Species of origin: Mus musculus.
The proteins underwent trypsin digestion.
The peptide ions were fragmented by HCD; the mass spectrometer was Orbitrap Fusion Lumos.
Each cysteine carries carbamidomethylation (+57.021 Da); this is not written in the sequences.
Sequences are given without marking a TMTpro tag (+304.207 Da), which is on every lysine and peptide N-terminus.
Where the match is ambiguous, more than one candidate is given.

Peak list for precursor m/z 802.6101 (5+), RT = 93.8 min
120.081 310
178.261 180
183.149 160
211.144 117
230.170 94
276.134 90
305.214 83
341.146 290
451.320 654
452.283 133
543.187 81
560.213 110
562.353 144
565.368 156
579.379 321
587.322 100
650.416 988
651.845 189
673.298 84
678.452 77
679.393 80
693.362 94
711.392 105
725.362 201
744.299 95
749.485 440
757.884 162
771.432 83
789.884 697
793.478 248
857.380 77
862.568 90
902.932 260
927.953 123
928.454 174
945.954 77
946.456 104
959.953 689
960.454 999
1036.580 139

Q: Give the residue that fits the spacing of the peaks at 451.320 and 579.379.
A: The residue matching the gap of 128.059 is glutamine (Q), residue mass 128.059.

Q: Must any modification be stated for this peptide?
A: Yes, the peptide carries oxidation on M9 and oxidation on M22.

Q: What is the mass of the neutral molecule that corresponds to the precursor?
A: Neutral mass: 4008.014 Da; formula: (m/z − 1.00728) × 5.

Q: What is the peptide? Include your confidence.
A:
1. FILDGWHEM(ox)EPENPLFQPSPSM(ox)NNLVAQK | 99%

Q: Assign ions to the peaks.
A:
- 451.320: y1+
- 579.379: y2+
- 650.416: y3+
- 749.485: y4+
- 862.568: y5+
- 711.392: y10++
- 452.283: b1+
- 565.368: b2+
- 678.452: b3+
- 793.478: b4+
- 1036.580: b6+
- 587.322: b7++
- 651.845: b8++
- 725.362: b9++
- 789.884: b10++
- 902.932: b12++
- 959.953: b13++
- 562.353: y2-NH3+
- 679.393: y10-CH4SO++
- 183.149: int(PL-CO)
- 211.144: int(PL)
- 276.134: int(FQ)
- 341.146: int(PEN)
- 543.187: int(HEM(ox)E)
- 560.213: int(PSM(ox)NN)
- 673.298: int(PSM(ox)NNL)
- 120.081: imm(F)
- 305.214: whole tag
- 960.454: b13++ isotope

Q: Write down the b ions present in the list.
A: b1, b2, b3, b4, b6, b7, b8, b9, b10, b12 and b13.

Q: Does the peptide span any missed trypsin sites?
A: Count: 0.